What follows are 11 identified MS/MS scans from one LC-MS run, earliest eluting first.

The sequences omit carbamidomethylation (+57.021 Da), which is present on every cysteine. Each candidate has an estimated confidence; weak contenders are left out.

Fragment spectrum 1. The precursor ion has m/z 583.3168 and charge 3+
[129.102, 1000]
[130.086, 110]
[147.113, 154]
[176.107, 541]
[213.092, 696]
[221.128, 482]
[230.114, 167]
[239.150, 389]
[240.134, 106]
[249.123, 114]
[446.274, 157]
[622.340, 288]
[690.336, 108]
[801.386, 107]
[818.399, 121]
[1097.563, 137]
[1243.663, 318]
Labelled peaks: 147.113 y1 +K | 446.274 y4 +NGK | 690.336 y6 +ED | 818.399 y7 +Q | 1243.663 y11 | 622.340 y11++ | 249.123 b2 +FT | 129.102 y1-H2O | 130.086 y1-NH3 | 221.128 a2
Top hit: FTQKPSLKQEDNGKK [0.90]
Formula: C76H126N22O25
Monoisotopic mass: 1746.9264 Da
Mass error: +1.2 ppm
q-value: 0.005
Observed mass: 1746.929 Da
Stretches of unproven order: F1-T2, Q3-K4, P5-K8, E10-D11, N12-K14

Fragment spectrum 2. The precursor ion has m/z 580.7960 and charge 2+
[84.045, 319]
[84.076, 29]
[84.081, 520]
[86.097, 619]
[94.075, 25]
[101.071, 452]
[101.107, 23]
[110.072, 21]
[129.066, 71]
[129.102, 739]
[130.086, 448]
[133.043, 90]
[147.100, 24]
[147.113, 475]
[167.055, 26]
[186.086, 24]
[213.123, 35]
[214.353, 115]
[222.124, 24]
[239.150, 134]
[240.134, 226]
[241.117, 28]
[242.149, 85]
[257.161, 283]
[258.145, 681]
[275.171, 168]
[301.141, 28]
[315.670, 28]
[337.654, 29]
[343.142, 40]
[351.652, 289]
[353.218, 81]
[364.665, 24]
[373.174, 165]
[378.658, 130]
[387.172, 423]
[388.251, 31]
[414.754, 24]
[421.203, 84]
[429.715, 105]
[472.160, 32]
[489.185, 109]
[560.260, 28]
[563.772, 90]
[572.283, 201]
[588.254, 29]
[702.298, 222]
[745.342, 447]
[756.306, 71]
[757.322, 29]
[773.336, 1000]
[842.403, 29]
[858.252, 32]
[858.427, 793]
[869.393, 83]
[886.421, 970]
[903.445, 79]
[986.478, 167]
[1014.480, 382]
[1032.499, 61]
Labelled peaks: 147.113 y1 +K | 275.171 y2 +Q | 388.251 y3 +L | 414.754 y7++ | 489.185 b4 | 588.254 b5 +V | 702.298 b6 +N | 351.652 b6++ | 773.336 b7 +A | 387.172 b7++ | 886.421 b8 +L | 1014.480 b9 +Q | 129.102 y1-H2O | 130.086 y1-NH3 | 257.161 y2-H2O | 258.145 y2-NH3 | 472.160 b4-NH3 | 343.142 b6-NH3++ | 756.306 b7-NH3 | 378.658 b7-NH3++ | 869.393 b8-NH3 | 133.043 a1 | 560.260 a5 | 745.342 a7 | 858.427 a8 | 986.478 a9 | 572.283 precursor-NH3++ | 186.086 int(NA) | 242.149 int(LQ) | 84.045 Q-NH3 immonium | 84.081 K-NH3 immonium | 86.097 L/I immonium | 101.071 Q immonium | 101.107 K immonium
Top hit: CGDRVNALQK [0.99]
Formula: C46H81N17O16S
Monoisotopic mass: 1159.5768 Da
Mass error: +0.6 ppm
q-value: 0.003
Observed mass: 1159.577 Da
Stretches of unproven order: C1-D3

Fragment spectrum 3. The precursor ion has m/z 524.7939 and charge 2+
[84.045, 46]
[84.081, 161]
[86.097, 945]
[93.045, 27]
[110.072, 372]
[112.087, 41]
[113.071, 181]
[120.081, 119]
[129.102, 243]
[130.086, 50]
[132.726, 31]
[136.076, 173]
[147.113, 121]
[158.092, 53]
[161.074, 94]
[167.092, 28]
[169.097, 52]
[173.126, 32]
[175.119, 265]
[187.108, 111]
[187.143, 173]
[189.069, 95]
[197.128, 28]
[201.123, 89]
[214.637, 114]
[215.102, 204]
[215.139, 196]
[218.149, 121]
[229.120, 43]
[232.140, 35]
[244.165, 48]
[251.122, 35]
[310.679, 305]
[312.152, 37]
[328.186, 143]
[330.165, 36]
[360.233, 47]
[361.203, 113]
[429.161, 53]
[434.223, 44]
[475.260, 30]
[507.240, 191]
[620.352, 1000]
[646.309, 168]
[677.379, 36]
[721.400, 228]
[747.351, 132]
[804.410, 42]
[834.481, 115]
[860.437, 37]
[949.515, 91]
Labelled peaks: 175.119 y1 +R | 232.140 y2 +G | 360.233 y3 +K | 620.352 y5 +PY | 310.679 y5++ | 721.400 y6 +T | 361.203 y6++ | 834.481 y7 +L | 949.515 y8 +D | 475.260 y8++ | 215.102 b2 +VD | 328.186 b3 +L | 158.092 y1-NH3 | 187.108 a2 | 187.143 int(LT-CO) | 197.128 int(LT-H2O) | 201.123 int(DL-CO) | 215.139 int(LT) | 229.120 int(DL) | 330.165 int(DLT) | 84.081 K-NH3 immonium | 86.097 L/I immonium | 112.087 R-NH3 immonium | 136.076 Y immonium
Top hit: VDLTPYKGR [0.99]
Formula: C47H77N13O14
Monoisotopic mass: 1047.5713 Da
Mass error: +1.9 ppm
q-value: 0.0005
Observed mass: 1047.573 Da
Stretches of unproven order: P5-Y6

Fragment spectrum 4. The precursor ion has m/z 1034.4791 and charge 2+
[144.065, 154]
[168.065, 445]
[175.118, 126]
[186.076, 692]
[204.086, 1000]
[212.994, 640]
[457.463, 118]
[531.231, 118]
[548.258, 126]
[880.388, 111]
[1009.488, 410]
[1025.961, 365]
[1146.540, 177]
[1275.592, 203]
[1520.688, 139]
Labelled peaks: 175.118 y1 +R | 548.258 y4 +NCV | 1009.488 y8 | 1146.540 y9 +H | 1275.592 y10 +E | 1520.688 b12 | 531.231 y4-NH3 | 880.388 y14-NH3++ | 1025.961 precursor-NH3++
Top hit: YKQQNMEHTNFVNCVR [0.90]
Formula: C87H134N28O27S2
Monoisotopic mass: 2066.9415 Da
Mass error: +1.1 ppm
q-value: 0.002
Observed mass: 2066.944 Da
Stretches of unproven order: Y1-M6, T9-V12, N13-V15

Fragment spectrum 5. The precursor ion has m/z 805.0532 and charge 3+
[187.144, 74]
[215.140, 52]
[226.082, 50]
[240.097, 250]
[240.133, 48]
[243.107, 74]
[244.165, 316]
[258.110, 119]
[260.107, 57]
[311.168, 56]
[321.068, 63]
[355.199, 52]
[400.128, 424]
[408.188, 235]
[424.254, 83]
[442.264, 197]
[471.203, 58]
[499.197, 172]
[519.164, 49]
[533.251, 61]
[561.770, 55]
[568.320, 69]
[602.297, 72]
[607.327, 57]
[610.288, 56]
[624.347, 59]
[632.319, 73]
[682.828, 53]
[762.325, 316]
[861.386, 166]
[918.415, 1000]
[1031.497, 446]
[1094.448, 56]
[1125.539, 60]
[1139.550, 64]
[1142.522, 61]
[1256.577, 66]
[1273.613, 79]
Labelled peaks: 244.165 y2 +PK | 442.264 y4 +PT | 602.297 y5 +C | 762.325 y6 +C | 861.386 y7 +V | 918.415 y8 +G | 1031.497 y9 +L | 1273.613 y11 +NQ | 258.110 b2 +EQ | 424.254 y4-H2O | 1142.522 y10-NH3 | 1256.577 y11-NH3 | 240.097 b2-H2O | 400.128 b3-H2O | 499.197 b4-H2O | 561.770 b10-H2O++ | 682.828 b12-H2O++ | 243.107 int(NQ) | 260.107 int(CV) | 311.168 int(PVN) | 321.068 int(CC) | 519.164 int(CCPT)
Top hit: EQCVKPVNNANQLGVCCPTPK [0.90]
Formula: C99H165N31O33S3
Monoisotopic mass: 2412.1348 Da
Mass error: +1.2 ppm
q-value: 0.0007
Observed mass: 2412.138 Da
Stretches of unproven order: E1-Q2, C3-A10, N11-Q12, P18-T19, P20-K21

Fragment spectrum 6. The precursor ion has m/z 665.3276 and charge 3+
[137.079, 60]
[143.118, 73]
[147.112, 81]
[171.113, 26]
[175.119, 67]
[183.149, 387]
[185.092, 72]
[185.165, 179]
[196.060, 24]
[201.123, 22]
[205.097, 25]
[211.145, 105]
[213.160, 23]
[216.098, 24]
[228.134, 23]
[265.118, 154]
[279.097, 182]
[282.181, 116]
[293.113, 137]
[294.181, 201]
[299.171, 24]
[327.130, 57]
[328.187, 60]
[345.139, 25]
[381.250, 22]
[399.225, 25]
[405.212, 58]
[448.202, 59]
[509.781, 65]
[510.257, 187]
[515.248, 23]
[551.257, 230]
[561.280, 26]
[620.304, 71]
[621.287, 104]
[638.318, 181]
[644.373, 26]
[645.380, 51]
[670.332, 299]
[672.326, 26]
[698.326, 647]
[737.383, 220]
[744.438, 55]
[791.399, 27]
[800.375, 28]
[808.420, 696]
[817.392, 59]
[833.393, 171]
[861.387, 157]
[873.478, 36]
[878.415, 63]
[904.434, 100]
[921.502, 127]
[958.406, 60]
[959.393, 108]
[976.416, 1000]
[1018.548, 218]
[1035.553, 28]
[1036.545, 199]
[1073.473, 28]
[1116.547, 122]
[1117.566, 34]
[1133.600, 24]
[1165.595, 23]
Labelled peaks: 147.112 y1 +K | 294.181 y2 +F | 510.257 y4 +SE | 638.318 y5 +Q | 737.383 y6 +V | 808.420 y7 +A | 921.502 y8 +I | 1018.548 y9 +P | 509.781 y9++ | 1133.600 y10 +D | 551.257 b5 | 698.326 b6 +F | 861.387 b7 +Y | 976.416 b8 +D | 1073.473 b9 +P | 405.212 y3-H2O | 620.304 y5-H2O | 621.287 y5-NH3 | 791.399 y7-NH3 | 1116.547 y10-NH3 | 958.406 b8-H2O | 959.393 b8-NH3 | 670.332 a6 | 833.393 a7 | 143.118 int(AV-CO) | 171.113 int(AV) | 183.149 int(PI-CO) | 205.097 int(GF) | 211.145 int(PI) | 216.098 int(QS) | 228.134 int(VQ) | 279.097 int(YD) | 282.181 int(PIA) | 299.171 int(AVQ) | 327.130 int(QSE-H2O) | 345.139 int(QSE) | 381.250 int(PIAV)
Top hit: RYSSGFYDPIAVQSEFK [0.99]
Formula: C92H132N22O28
Monoisotopic mass: 1992.9581 Da
Mass error: +1.4 ppm
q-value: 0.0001
Observed mass: 1992.961 Da
Stretches of unproven order: R1-G5, S14-E15

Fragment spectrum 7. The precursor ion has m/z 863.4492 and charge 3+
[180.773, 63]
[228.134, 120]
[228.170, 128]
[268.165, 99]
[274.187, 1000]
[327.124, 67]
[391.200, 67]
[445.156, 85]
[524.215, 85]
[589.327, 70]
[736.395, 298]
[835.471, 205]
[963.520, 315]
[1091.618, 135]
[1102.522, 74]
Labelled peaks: 274.187 y2 +VR | 589.327 y5 +TVD | 736.395 y6 +F | 835.471 y7 +V | 963.520 y8 +Q | 1091.618 y9 +K | 228.170 b2 +VK | 228.134 int(QV)
Top hit: VKAYGDGLTGGYTDVKQVFTVDVR [0.90]
Formula: C116H182N30O37
Monoisotopic mass: 2587.3282 Da
Mass error: -0.9 ppm
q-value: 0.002
Observed mass: 2587.326 Da
Stretches of unproven order: V1-K2, A3-V15, T20-D22, V23-R24

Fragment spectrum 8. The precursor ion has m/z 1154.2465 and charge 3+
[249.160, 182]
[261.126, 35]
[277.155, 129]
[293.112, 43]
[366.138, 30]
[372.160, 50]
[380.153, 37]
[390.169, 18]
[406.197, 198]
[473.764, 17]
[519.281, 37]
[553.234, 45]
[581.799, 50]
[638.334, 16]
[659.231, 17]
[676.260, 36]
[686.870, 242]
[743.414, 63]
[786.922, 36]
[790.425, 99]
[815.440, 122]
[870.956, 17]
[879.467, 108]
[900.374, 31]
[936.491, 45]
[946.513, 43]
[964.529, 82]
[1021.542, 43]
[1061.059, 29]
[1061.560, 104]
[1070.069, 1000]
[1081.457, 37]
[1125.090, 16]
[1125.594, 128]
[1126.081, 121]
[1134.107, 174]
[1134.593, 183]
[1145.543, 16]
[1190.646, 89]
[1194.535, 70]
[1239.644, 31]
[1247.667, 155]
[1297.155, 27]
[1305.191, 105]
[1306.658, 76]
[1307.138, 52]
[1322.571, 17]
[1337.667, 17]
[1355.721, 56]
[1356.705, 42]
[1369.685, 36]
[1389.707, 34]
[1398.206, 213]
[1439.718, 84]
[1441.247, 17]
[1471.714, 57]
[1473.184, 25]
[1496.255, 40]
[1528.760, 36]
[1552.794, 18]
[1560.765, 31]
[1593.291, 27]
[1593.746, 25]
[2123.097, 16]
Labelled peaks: 790.425 y7 | 946.513 y8 +R | 473.764 y8++ | 581.799 y10++ +SE | 638.334 y11++ +L | 686.870 y12++ +P | 743.414 y13++ +L | 786.922 y14++ +S | 815.440 y15++ +G | 879.467 y16++ +Q | 964.529 y18++ +GI | 1021.542 y19++ +N | 1070.069 y20++ +P | 1134.107 y21++ +Q | 1190.646 y22++ +L | 1247.667 y23++ +N | 1305.191 y24++ +D | 1369.685 y25++ +E | 1398.206 y26++ +G | 1471.714 y27++ +M(ox) | 277.155 b2 +IY | 406.197 b3 +E | 519.281 b4 +L | 1081.457 b9 | 1194.535 b10 +L | 1322.571 b11 +Q | 1355.721 y12-NH3 | 870.956 y16-NH3++ | 1061.059 y20-H2O++ | 1061.560 y20-NH3++ | 1125.090 y21-H2O++ | 1125.594 y21-NH3++ | 1389.707 y26-NH3++ | 1439.718 y27-CH4SO++ | 1496.255 b28-H2O++ | 249.160 a2 | 261.126 int(LM(ox)) | 293.112 int(YE) | 372.160 int(ELM(ox)-H2O) | 390.169 int(ELM(ox)) | 553.234 int(YELM(ox))
Top hit: IYELM(ox)GEDNLQPNGIQGSLPLSERPALGNYR [0.99]
Formula: C150H238N42O50S
Monoisotopic mass: 3459.7093 Da
Mass error: +2.4 ppm
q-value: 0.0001
Observed mass: 3459.718 Da
Stretches of unproven order: I1-Y2, G14-I15, S22-E23, P25-R31

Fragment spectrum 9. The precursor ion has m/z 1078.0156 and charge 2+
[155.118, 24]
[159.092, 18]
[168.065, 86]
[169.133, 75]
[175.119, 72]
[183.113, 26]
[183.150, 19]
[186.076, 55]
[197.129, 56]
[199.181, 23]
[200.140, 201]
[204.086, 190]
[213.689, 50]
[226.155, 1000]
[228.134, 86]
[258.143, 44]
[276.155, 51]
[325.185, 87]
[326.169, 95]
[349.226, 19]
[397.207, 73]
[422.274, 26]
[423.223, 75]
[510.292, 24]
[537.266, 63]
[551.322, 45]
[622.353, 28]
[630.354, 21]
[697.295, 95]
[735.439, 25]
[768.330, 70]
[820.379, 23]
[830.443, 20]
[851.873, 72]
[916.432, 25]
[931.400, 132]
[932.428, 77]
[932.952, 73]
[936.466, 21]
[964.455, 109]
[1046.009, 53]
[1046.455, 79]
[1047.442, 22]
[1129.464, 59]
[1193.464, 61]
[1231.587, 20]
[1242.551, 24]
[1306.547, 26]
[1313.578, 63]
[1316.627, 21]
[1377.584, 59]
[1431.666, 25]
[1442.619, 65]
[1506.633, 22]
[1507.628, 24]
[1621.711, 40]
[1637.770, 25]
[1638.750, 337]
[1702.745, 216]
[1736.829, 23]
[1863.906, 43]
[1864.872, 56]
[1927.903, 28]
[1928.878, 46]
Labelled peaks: 276.155 y2 +EK | 423.223 y3 +F | 537.266 y4 +N | 697.295 y5 +C | 768.330 y6 +A | 931.400 y7 +Y | 1506.633 y12 | 1702.745 y14 +PV | 851.873 y14++ | 1927.903 y16 +PK | 964.455 y16++ | 228.134 b2 +NL | 325.185 b3 +P | 258.143 y2-H2O | 1442.619 y12-CH4SO | 1638.750 y14-CH4SO | 200.140 a2 | 1046.009 precursor-CH4SO++ | 422.274 int(PKPV) | 1507.628 y12 13C
Top hit: NLPKPVDALM(ox)EYACNFEK [0.99]
Formula: C95H147N23O30S2
Monoisotopic mass: 2154.0126 Da
Mass error: +1.9 ppm
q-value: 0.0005
Observed mass: 2154.017 Da
Stretches of unproven order: N1-L2, P5-V6, D7-E11, E17-K18

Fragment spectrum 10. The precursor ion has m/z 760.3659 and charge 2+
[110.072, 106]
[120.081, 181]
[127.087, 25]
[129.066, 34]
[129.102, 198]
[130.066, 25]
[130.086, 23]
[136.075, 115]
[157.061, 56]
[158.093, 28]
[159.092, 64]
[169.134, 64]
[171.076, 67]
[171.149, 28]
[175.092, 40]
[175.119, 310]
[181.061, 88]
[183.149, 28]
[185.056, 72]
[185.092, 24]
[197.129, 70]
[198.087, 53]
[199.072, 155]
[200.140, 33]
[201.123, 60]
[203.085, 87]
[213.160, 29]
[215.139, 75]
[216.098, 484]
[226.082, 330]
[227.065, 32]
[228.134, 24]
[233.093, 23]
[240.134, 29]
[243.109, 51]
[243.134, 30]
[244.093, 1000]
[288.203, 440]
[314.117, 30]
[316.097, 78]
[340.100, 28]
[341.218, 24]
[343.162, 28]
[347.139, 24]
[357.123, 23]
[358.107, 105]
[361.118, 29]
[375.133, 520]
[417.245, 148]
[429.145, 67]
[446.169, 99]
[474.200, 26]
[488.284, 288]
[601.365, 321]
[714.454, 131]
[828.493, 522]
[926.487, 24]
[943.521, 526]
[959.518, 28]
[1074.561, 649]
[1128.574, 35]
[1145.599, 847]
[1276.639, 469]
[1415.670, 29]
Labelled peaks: 175.119 y1 +R | 288.203 y2 +I | 417.245 y3 +E | 488.284 y4 +A | 601.365 y5 +L | 714.454 y6 +L | 828.493 y7 +N | 943.521 y8 +D | 1074.561 y9 +M | 1145.599 y10 +A | 1276.639 y11 +M | 244.093 b2 +NE | 375.133 b3 +M | 446.169 b4 +A | 158.093 y1-NH3 | 926.487 y8-NH3 | 1128.574 y10-NH3 | 226.082 b2-H2O | 227.065 b2-NH3 | 357.123 b3-H2O | 358.107 b3-NH3 | 429.145 b4-NH3 | 216.098 a2 | 347.139 a3 | 200.140 int(NL-CO) | 203.085 int(MA) | 215.139 int(EI-CO) | 228.134 int(NL) | 243.134 int(EI) | 341.218 int(NLL) | 343.162 int(DNL) | 361.118 int(MDN) | 474.200 int(MDNL)
Top hit: NEMAMDNLLAEIR [0.99]
Formula: C62H106N18O22S2
Monoisotopic mass: 1518.7170 Da
Mass error: +0.1 ppm
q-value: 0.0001
Observed mass: 1518.717 Da
Stretches of unproven order: N1-E2

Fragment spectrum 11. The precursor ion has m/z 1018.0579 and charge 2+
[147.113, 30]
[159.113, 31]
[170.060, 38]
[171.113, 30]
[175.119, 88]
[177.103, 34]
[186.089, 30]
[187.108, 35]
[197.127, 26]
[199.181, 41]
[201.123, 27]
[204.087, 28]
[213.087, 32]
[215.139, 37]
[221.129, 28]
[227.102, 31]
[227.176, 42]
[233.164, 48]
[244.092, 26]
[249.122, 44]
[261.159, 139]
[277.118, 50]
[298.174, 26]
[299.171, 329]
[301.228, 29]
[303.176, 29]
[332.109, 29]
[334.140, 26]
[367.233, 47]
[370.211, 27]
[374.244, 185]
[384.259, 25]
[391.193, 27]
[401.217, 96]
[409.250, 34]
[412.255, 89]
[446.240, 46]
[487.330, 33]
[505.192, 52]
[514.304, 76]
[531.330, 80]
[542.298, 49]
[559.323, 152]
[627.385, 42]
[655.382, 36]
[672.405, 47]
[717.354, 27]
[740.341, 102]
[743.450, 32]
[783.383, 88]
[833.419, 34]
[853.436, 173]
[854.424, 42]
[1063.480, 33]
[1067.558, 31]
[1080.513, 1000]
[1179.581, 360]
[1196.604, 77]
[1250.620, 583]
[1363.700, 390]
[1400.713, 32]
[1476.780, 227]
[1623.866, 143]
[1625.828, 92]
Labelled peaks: 175.119 y1 +R | 303.176 y3 +AG | 783.383 y7 | 1080.513 y10 +PAE | 1179.581 y11 +V | 1250.620 y12 +A | 1363.700 y13 +I | 1476.780 y14 +L | 1623.866 y15 +F | 171.113 b2 +IG | 299.171 b3 +Q | 412.255 b4 +L | 559.323 b5 +F | 672.405 b6 +L | 1063.480 y10-NH3 | 542.298 b5-NH3 | 655.382 b6-NH3 | 384.259 a4 | 531.330 a5 | 186.089 int(GQ) | 197.127 int(VP) | 199.181 int(LI-CO) | 221.129 int(FT-CO) | 227.176 int(LI) | 233.164 int(LF-CO) | 249.122 int(FT) | 261.159 int(LF) | 277.118 int(EF) | 374.244 int(LFL) | 446.240 int(GQLF) | 487.330 int(LFLI)
Top hit: IGQLFLIAVPAEFTTMAGR [0.99]
Formula: C94H151N23O25S
Monoisotopic mass: 2034.0972 Da
Mass error: +2.0 ppm
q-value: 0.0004
Observed mass: 2034.101 Da
Stretches of unproven order: I1-G2, P10-E12, F13-M16, A17-G18

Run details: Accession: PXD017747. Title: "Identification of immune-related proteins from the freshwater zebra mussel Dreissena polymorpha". The sample material stems from Dreissena polymorpha. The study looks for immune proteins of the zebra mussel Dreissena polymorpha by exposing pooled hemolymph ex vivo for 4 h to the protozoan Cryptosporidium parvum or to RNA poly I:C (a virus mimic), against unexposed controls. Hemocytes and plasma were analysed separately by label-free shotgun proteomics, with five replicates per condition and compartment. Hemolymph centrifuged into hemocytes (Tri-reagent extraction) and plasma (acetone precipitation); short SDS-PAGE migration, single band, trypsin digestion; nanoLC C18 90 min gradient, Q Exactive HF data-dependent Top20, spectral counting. The protease here was trypsin. Which instrument? Q Exactive HF.